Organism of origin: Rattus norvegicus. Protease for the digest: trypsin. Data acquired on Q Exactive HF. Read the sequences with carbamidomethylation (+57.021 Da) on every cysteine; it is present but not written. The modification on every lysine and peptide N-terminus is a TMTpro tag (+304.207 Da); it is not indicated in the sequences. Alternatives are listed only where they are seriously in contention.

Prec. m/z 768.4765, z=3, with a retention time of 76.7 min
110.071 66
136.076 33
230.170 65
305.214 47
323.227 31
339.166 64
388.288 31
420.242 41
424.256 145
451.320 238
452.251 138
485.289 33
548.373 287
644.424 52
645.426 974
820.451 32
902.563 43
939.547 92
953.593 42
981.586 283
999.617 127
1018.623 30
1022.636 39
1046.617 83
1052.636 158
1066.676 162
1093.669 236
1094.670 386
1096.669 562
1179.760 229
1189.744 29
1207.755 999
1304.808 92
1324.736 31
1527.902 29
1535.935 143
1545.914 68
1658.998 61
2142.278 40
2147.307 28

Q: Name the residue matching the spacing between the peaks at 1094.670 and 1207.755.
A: The distance between the peaks is 113.085, which fits the residue mass of leucine or isoleucine (L/I), 113.084.

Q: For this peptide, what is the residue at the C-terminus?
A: K, lysine.

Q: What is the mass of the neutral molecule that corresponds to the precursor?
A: 2302.408 Da, which is the difference m/z − 1.00728 multiplied by 3.

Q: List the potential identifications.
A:
* DKELLPPSGLPPK 0.99

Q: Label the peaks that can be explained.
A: 451.32 y1, 548.37 y2, 645.43 y3, 902.56 y6, 999.62 y7, 1096.67 y8, 420.24 b1, 981.59 b3, 1094.67 b4, 1207.76 b5, 1304.81 b6, 1545.91 b9, 1659.00 b10, 1189.74 b5-H2O, 1527.90 b9-H2O, 953.59 a3, 1066.68 a4, 1179.76 a5, 339.17 internal PPSG, 452.25 internal PPSGL, 305.21 whole tag

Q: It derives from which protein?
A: Kinesin-like protein KIF21A (Kif21a, D3ZCG2), residues 1210 to 1222; the same sequence is also encoded elsewhere (other genes: 1).